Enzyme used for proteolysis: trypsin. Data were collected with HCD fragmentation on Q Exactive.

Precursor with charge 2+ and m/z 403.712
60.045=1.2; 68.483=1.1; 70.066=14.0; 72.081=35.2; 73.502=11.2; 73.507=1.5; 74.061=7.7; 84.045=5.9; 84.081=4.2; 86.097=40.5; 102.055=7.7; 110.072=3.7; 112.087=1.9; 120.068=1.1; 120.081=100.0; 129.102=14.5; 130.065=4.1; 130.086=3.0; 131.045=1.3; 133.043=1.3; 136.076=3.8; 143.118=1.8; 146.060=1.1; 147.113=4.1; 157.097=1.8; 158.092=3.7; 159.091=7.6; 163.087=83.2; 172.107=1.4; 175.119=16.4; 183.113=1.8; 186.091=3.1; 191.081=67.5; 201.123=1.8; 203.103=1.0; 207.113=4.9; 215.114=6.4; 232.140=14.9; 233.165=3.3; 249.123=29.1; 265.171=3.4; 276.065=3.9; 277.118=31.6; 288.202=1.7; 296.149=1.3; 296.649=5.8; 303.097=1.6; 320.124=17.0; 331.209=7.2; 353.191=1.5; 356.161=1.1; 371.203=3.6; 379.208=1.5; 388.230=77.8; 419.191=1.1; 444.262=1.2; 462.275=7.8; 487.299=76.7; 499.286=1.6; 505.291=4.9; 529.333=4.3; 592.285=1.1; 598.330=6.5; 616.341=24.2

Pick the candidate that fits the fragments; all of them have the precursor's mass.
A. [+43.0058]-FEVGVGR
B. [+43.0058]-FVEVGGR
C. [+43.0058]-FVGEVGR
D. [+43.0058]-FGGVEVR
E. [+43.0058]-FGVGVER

A, i.e. [+43.0058]-FEVGVGR. A count of matched b and y ions gives 9 for A, 6 for B, 5 for C, 3 for D and 3 for E.

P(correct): 90%
Fragment annotation: 72.08 -> imm(V), 84.05 -> imm(E-H2O), 102.06 -> imm(E), 112.09 -> imm(R-NH3), 120.08 -> imm(F), 129.10 -> internal-VG-CO, 157.10 -> internal-VG, 158.09 -> y1-NH3+, 163.09 -> a1+, 175.12 -> y1+, 191.08 -> b1+, 215.11 -> y2-NH3+, 232.14 -> y2+, 320.12 -> b2+, 331.21 -> y3+, 371.20 -> y4-NH3+, 388.23 -> y4+, 419.19 -> b3+, 487.30 -> y5+, 598.33 -> y6-H2O+, 616.34 -> y6+